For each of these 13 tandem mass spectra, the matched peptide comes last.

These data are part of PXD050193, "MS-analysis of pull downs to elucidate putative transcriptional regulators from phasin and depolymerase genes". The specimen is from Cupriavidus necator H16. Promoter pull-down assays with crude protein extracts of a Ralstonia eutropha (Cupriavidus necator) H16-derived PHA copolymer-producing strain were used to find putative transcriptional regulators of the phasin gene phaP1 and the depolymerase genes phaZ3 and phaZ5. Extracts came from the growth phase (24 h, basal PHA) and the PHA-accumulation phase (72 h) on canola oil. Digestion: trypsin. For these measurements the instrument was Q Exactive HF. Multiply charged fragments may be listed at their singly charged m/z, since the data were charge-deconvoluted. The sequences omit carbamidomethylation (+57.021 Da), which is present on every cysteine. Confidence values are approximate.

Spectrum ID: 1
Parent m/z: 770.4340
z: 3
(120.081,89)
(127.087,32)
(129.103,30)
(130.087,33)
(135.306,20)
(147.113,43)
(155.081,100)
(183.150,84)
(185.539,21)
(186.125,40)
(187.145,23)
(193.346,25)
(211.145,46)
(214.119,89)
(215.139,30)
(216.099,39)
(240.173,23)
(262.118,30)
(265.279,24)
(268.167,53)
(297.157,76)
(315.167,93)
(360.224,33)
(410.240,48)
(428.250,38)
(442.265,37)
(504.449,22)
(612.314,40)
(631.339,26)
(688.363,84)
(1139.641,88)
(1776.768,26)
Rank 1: VNTILPGIFNTPLLQGAAENVK
Est. probability: 0.90
Chemical formula: C105H173N27O31
Matched intensity: 87%
Cleavages seen: 8 of 21
Source protein: SDR family NAD(P)-dependent oxidoreductase (H16_B0713, Q0K3B4)
Location: 191-212
Measured neutral mass: 2308.280 Da
Order taken from the database: V1-N2, L5-T11, P12-Q15, A17-E19, N20-V21
Annotation: imm(F) at 120.081; internal PG-CO at 127.087; y1-H2O at 129.103; y1-NH3 at 130.087; y1 at 147.113; internal PG at 155.081; internal LP-CO at 183.150; a2 at 186.125; internal TI-CO at 187.145; internal LP at 211.145; b2 at 214.119; internal TI at 215.139; internal NT at 216.099; internal FN at 262.118; internal LPG at 268.167; b3-H2O at 297.157; b3 at 315.167; y3 at 360.224; b4-H2O at 410.240; b4 at 428.250; internal NTIL at 442.265; y6 at 631.339; y7 at 688.363; y11 at 1139.641

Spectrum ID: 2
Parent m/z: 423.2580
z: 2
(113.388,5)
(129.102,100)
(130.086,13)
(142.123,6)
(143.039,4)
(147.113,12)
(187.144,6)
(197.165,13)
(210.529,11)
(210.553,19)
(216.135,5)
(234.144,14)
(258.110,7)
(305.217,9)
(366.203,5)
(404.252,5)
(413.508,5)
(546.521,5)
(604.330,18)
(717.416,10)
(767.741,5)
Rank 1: KIAEGLSK
Est. probability: 0.99
Chemical formula: C37H68N10O12
Matched intensity: 66%
Cleavages seen: 5 of 7
Source protein: DNA starvation/stationary phase protection protein (H16_A3108, Q0K738)
Location: 20-27
Measured neutral mass: 844.501 Da
Order taken from the database: A3-E4, G5-L6
Annotation: y1-H2O at 129.102; y1-NH3 at 130.086; y1 at 147.113; y2-H2O at 216.135; y2 at 234.144; internal AEG at 258.110; y4 at 404.252; y6 at 604.330; y7 at 717.416

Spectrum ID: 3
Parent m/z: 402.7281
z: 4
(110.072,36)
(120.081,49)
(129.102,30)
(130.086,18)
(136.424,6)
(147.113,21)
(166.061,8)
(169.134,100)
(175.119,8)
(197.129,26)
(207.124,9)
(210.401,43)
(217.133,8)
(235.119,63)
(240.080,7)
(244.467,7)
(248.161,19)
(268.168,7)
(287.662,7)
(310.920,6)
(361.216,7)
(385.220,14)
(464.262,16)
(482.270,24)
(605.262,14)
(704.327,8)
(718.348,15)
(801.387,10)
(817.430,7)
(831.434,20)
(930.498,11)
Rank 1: VPVAFRDDLLPHTK
Est. probability: 0.90
Chemical formula: C74H118N20O20
Matched intensity: 69%
Cleavages seen: 5 of 13
Source protein: Thiol:disulfide interchange protein (H16_A0161, Q0KFA8)
Location: 83-96
Measured neutral mass: 1606.883 Da
Order taken from the database: V1-P2, V3-L10
Annotation: imm(H) at 110.072; imm(F) at 120.081; y1-H2O at 129.102; y1-NH3 at 130.086; y1 at 147.113; a2 at 169.134; b2 at 197.129; internal PH-CO at 207.124; internal PH at 235.119; y2 at 248.161; internal PVA at 268.168; y3 at 385.220; y4-H2O at 464.262; y4 at 482.270

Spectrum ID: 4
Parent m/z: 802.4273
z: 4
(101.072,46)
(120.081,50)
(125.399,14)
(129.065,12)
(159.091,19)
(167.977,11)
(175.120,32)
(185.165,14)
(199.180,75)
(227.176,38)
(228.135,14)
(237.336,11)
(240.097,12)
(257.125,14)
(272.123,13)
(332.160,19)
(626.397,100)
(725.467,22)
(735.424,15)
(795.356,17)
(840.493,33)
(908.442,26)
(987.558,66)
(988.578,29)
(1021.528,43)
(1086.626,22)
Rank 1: LLAEADSHALPYAVQDGLQQVFDVPAVALR
Est. probability: 0.90
Chemical formula: C145H228N38O44
Matched intensity: 80%
Cleavages seen: 9 of 29
Source protein: DUF484 family protein (H16_A0118, Q0KFF1)
Location: 83-112
Measured neutral mass: 3205.680 Da
Order taken from the database: A3-A9, P11-Q20, P25-L29
Annotation: imm(Q) at 101.072; imm(F) at 120.081; y1 at 175.120; a2 at 199.180; b2 at 227.176; internal VQ at 228.135; internal QQ at 257.125; internal AEA at 272.123; internal PYA at 332.160; y6 at 626.397; y7 at 725.467; y8 at 840.493; b9 at 908.442; y9 at 987.558; b10 at 1021.528; y10 at 1086.626

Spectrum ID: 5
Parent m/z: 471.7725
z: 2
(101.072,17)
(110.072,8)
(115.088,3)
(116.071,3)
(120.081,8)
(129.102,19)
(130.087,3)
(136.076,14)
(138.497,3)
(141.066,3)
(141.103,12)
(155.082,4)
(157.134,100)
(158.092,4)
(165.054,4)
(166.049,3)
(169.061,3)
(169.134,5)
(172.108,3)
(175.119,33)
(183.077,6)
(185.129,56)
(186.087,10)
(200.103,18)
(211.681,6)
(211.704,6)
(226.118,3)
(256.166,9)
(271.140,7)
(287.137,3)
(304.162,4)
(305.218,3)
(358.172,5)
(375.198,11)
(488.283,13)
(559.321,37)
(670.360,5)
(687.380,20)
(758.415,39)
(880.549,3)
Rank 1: ALAQALAER
Est. probability: 0.99
Chemical formula: C40H71N13O13
Matched intensity: 74%
Cleavages seen: 7 of 8
Source protein: Replication restart protein PriA (priA, Q0K5N2)
Location: 168-176
Measured neutral mass: 941.530 Da
Order taken from the database: A1-L2
Annotation: imm(Q) at 101.072; a2 at 157.134; y1-NH3 at 158.092; internal AQ-CO at 172.108; y1 at 175.119; b2 at 185.129; internal AQ at 200.103; b3 at 256.166; internal AQA at 271.140; y2-NH3 at 287.137; y2 at 304.162; y3-NH3 at 358.172; y3 at 375.198; y4 at 488.283; y5 at 559.321; y6-NH3 at 670.360; y6 at 687.380; y7 at 758.415

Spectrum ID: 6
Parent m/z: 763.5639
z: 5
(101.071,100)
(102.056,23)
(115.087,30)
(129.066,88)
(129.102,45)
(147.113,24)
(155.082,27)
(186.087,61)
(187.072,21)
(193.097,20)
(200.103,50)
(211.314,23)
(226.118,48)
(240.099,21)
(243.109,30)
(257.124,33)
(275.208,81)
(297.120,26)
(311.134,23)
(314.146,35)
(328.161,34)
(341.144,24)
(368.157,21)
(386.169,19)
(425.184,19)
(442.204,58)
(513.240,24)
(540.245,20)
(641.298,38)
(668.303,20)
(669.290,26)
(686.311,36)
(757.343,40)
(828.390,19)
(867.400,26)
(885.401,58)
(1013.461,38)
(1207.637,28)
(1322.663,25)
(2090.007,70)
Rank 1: AGEGATAGAAAGAGAAGGQQAQPQDDNVVDAEFKEVNDKK
Est. probability: 0.90
Chemical formula: C157H249N49O62
Matched intensity: 82%
Cleavages seen: 12 of 39
Source protein: Chaperone protein DnaK (dnaK, Q0K757)
Location: 611-650
Measured neutral mass: 3812.783 Da
Order taken from the database: A1-G2, E3-A5, T6-A9, A13-G14, A15-Q22, P23-V29, A31-D38
Annotation: a2 at 101.071; imm(E) at 102.056; b2 at 129.066; y1-H2O at 129.102; y1 at 147.113; internal GQ at 186.087; internal GE at 187.072; internal QA at 200.103; internal QP at 226.118; b3-H2O at 240.099; internal GGQ at 243.109; internal QQ at 257.124; y2 at 275.208; b4-H2O at 297.120; internal GQQ at 314.146; internal QQA at 328.161; internal PQD at 341.144; b5-H2O at 368.157; b5 at 386.169; b7-H2O at 540.245; b9-H2O at 668.303; internal PQDDNV at 669.290; b9 at 686.311; b10 at 757.343; b11 at 828.390; b12-H2O at 867.400; b12 at 885.401; b14 at 1013.461; y10 at 1207.637; y11 at 1322.663; y18 at 2090.007

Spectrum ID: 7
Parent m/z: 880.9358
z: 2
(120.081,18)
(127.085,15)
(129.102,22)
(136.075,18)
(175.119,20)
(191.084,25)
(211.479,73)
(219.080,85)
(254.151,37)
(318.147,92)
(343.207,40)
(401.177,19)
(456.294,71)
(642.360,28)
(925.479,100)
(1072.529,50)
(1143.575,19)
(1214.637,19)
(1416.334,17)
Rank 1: M[Oxidation]AVTQAAFPADADIPAR
Est. probability: 0.99
Chemical formula: C76H121N21O25S
Matched intensity: 81%
Cleavages seen: 10 of 16
Source protein: Nucleoid occlusion factor SlmA (slmA, Q0KF59)
Location: 170-186
Measured neutral mass: 1759.857 Da
Order taken from the database: M1-A2, T4-Q5, P9-D11, A12-D13, P15-A16
Annotation: imm(F) at 120.081; y1 at 175.119; a2 at 191.084; b2 at 219.080; b3-CH4SO at 254.151; b3 at 318.147; y3 at 343.207; b4-H2O at 401.177; y4 at 456.294; y6 at 642.360; y9 at 925.479; y10 at 1072.529; y11 at 1143.575; y12 at 1214.637

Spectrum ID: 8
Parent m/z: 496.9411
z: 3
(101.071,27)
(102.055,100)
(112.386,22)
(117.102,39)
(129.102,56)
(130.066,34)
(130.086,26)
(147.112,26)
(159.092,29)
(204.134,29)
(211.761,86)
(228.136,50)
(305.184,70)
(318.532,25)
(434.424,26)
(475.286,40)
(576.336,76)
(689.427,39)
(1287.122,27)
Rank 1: VQMAGIEALTGLTGK
Est. probability: 0.99
Chemical formula: C64H113N17O21S
Matched intensity: 65%
Cleavages seen: 7 of 14
Source protein: Phasin (PHA-granule associated protein) (phaP4, Q0JZM1)
Location: 12-26
Measured neutral mass: 1487.801 Da
Order taken from the database: V1-Q2, M3-A8, G11-L12
Annotation: imm(Q) at 101.071; imm(E) at 102.055; y1-H2O at 129.102; y1-NH3 at 130.086; y1 at 147.112; y2 at 204.134; b2 at 228.136; y3 at 305.184; y5 at 475.286; y6 at 576.336; y7 at 689.427

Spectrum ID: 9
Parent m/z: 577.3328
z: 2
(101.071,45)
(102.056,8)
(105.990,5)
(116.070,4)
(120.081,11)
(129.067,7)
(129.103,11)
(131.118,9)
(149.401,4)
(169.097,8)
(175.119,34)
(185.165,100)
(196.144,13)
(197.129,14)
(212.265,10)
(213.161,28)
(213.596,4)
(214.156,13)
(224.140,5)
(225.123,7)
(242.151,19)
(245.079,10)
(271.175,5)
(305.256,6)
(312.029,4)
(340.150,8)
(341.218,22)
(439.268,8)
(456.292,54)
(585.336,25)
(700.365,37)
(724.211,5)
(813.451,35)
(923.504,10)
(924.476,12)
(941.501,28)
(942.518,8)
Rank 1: VIQIDEPALR
Est. probability: 0.99
Chemical formula: C51H88N14O16
Matched intensity: 79%
Cleavages seen: 6 of 9
Source protein: 5-methyltetrahydropteroyltriglutamate--homocysteine methyltransferase (metE, Q0K0V6)
Location: 596-605
Measured neutral mass: 1152.651 Da
Order taken from the database: V1-I2, P7-L9
Annotation: imm(Q) at 101.071; imm(E) at 102.056; internal PA at 169.097; y1 at 175.119; a2 at 185.165; b2 at 213.161; internal IQ-CO at 214.156; internal IQ at 242.151; internal DE at 245.079; y2-NH3 at 271.175; b3 at 341.218; y4-NH3 at 439.268; y4 at 456.292; y5 at 585.336; y6 at 700.365; y7 at 813.451; y8-H2O at 923.504; y8-NH3 at 924.476; y8 at 941.501

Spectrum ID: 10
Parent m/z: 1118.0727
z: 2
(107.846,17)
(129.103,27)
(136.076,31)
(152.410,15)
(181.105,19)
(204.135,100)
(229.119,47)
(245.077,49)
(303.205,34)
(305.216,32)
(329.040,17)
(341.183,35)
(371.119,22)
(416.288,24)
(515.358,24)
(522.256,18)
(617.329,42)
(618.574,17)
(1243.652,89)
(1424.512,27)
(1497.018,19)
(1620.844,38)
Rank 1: LDESGITYIGAEVEAGDVLVGK
Est. probability: 0.90
Chemical formula: C98H159N23O36
Matched intensity: 62%
Cleavages seen: 7 of 21
Source protein: DNA-directed RNA polymerase subunit beta (rpoB, Q0K606)
Location: 871-892
Measured neutral mass: 2234.131 Da
Order taken from the database: L1-D2, E3-I6, T7-I9, G10-D17, G21-K22
Annotation: y1-H2O at 129.103; imm(Y) at 136.076; y2 at 204.135; b2 at 229.119; internal DE at 245.077; y3 at 303.205; y4 at 416.288; y5 at 515.358; y13 at 1243.652; y16 at 1620.844

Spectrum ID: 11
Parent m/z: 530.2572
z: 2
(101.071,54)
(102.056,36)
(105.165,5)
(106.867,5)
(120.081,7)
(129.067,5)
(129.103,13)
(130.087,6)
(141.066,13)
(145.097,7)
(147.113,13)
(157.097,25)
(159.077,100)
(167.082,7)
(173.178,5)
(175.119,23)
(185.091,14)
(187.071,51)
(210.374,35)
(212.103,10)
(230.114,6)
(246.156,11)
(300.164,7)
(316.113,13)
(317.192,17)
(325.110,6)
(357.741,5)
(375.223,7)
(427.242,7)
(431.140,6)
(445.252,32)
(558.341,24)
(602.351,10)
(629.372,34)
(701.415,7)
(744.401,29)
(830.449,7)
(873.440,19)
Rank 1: DAEDAIQAAR
Est. probability: 0.99
Chemical formula: C42H70N14O18
Matched intensity: 68%
Cleavages seen: 8 of 9
Source protein: Aldehyde dehydrogenase family protein (H16_A1919, Q0KAF1)
Location: 43-52
Measured neutral mass: 1058.500 Da
Order taken from the database: D1-A2
Annotation: imm(Q) at 101.071; imm(E) at 102.056; a2 at 159.077; y1 at 175.119; b2 at 187.071; y2 at 246.156; y3-NH3 at 300.164; b3 at 316.113; y3 at 317.192; y4-H2O at 427.242; b4 at 431.140; y4 at 445.252; y5 at 558.341; y6 at 629.372; y7 at 744.401; y8 at 873.440

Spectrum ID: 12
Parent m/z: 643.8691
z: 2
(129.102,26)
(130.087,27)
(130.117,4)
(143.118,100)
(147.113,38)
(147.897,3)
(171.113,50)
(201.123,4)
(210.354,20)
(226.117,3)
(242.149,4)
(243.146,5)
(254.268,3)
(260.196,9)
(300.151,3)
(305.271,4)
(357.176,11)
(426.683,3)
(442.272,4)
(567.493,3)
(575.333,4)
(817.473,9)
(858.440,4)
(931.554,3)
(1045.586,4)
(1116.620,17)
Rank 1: AVADINKSEVIK
Est. probability: 0.99
Chemical formula: C56H99N15O19
Matched intensity: 83%
Cleavages seen: 7 of 11
Source protein: Small ribosomal subunit protein uS15 (rpsO, Q0KCT5)
Location: 2-13
Measured neutral mass: 1285.724 Da
Order taken from the database: A1-V2, N6-K7, S8-V10
Annotation: y1-H2O at 129.102; y1-NH3 at 130.087; a2 at 143.118; y1 at 147.113; b2 at 171.113; b3 at 242.149; internal NK at 243.146; y2 at 260.196; b4 at 357.176; y5 at 575.333; y7 at 817.473; y9 at 1045.586; y10 at 1116.620

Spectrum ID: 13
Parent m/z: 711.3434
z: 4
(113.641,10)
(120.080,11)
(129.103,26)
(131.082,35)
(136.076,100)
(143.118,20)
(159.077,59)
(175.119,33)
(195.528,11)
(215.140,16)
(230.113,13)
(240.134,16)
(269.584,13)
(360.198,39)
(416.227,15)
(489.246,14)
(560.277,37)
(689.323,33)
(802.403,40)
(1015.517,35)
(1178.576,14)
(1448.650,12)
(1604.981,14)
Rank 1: SAAGTASGM[Oxidation]LDSSAVGTLAYGGVIEAEGQR
Est. probability: 0.90
Chemical formula: C117H192N34O46S
Matched intensity: 76%
Cleavages seen: 10 of 29
Source protein: Membrane protein (H16_A0993, Q0KCY5)
Location: 125-154
Measured neutral mass: 2841.344 Da
Order taken from the database: S1-A2, G4-A19, G21-V23, G28-Q29
Annotation: a2 at 131.082; imm(Y) at 136.076; b2 at 159.077; y1 at 175.119; internal TL at 215.140; b3 at 230.113; y3 at 360.198; y4 at 489.246; y5 at 560.277; y6 at 689.323; y7 at 802.403; y10 at 1015.517; y11 at 1178.576